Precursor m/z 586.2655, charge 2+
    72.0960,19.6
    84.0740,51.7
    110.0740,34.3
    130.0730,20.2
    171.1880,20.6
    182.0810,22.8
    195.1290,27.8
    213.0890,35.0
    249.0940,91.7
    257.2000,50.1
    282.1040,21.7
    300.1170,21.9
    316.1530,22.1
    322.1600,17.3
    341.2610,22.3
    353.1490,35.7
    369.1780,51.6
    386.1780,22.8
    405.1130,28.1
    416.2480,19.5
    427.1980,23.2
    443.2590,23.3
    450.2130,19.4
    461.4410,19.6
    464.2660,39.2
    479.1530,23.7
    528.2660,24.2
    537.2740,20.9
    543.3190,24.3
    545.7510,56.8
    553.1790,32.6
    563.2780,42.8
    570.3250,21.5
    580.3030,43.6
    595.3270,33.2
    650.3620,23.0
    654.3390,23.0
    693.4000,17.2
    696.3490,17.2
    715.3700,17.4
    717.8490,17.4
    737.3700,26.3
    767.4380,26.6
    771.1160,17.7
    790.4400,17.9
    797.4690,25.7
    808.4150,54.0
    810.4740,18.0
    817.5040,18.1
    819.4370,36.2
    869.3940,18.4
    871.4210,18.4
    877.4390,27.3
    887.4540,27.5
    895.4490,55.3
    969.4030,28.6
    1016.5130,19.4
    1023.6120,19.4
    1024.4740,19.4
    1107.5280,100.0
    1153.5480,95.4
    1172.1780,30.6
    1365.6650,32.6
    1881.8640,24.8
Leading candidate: M[+15.9949]ESDIKVNGY
Reliability: 99%
Modifications: oxidation on M1
Precursor mass error: -5.3 ppm
Matched intensity: 24%
Cleavages seen: 6 of 9
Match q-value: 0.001
Organism: Homo sapiens
Fragment annotation: 182.0810 y1; 353.1490 y3; 580.3030 y5; 693.4000 y6; 808.4150 y7; 895.4490 y8; 479.1530 b4; 563.2780 y5-NH3; 877.4390 y8-H2O; 213.0890 b2-CH4SO; 300.1170 b3-CH4SO; 249.0940 a2

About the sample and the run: Material from Homo sapiens was analysed. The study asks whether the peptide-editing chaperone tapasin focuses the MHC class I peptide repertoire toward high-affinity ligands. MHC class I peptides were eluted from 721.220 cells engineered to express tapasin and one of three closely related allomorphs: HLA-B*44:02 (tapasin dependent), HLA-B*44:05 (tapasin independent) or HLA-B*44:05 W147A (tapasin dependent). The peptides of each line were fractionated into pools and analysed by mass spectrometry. The sample: strain: LCL 721.220; material: B-lymphoblast cell line; genotype: HLA-B*44:02 with tapasin; extract: MHC class I immunoaffinity purified peptides, acid eluted; fraction: 2. Undigested sample; no protease applied. Instrument of acquisition: TripleTOF 5600.